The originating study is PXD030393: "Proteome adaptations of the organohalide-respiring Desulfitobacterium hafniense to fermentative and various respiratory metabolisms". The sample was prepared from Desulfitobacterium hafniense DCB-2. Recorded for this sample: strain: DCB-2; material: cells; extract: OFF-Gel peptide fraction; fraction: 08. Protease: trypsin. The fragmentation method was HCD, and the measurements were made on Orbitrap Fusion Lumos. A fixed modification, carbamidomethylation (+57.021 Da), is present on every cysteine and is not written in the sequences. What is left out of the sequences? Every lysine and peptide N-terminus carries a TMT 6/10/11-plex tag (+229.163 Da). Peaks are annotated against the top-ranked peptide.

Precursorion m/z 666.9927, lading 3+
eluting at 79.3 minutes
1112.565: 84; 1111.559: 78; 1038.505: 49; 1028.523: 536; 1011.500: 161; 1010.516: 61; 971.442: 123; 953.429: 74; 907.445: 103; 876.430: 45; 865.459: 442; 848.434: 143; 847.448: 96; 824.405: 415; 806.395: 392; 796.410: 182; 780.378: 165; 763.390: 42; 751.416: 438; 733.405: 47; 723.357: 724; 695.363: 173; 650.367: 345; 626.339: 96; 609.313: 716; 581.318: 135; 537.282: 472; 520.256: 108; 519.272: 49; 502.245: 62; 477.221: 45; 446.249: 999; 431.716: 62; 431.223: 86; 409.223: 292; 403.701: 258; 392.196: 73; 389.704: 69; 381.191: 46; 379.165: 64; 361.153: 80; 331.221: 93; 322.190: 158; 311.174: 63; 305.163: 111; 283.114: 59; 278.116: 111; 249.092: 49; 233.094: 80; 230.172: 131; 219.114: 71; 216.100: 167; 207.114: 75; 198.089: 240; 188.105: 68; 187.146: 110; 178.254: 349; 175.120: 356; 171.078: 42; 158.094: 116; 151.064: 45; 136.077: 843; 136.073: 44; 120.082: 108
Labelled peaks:
y1+	175.120
y2+	322.190
y3+	409.223
y4+	537.282
y5+	650.367
y6+	751.416
y7+	865.459
y8+	1028.523
b1+	331.221
b2+	446.249
b3+	609.313
b4+	723.357
b5+	824.405
b6+	971.442
y1-NH3+	158.094
y2-NH3+	305.163
y3-NH3+	392.196
y4-H2O+	519.272
y4-NH3+	520.256
y6-H2O+	733.405
y7-H2O+	847.448
y7-NH3+	848.434
y8-H2O+	1010.516
y8-NH3+	1011.500
y9-CH4SO+	1111.559
b5-H2O+	806.395
b6-CH4SO+	907.445
b6-H2O+	953.429
a3+	581.318
a4+	695.363
a5+	796.410
internal-NT-CO	188.105
internal-NT-H2O	198.089
internal-NT	216.100
internal-TM(+15.99)	249.092
internal-YN	278.116
internal-YNT-H2O	361.153
internal-YNT	379.165
imm. F	120.082
imm. Y	136.077
tag ion	230.172
y9-CH4SO+ 13C	1112.565
Putative peptide: TDYNTM(+15.99)YNTIQSFR
Conf.: confident, 99%
Modified residues: oxidation on M6
Chemical formula: C84[13C]4H132N21[15N]O29S
Precursor error: +10.3 ppm
Share of listed intensity explained: 84%
Cleavages seen: 13 of 13
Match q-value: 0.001
Protein match: Flagellar hook-associated protein 2 (Dhaf_4166, B8FTT2)
Location: 45-58
Measured neutral mass: 1997.956 Da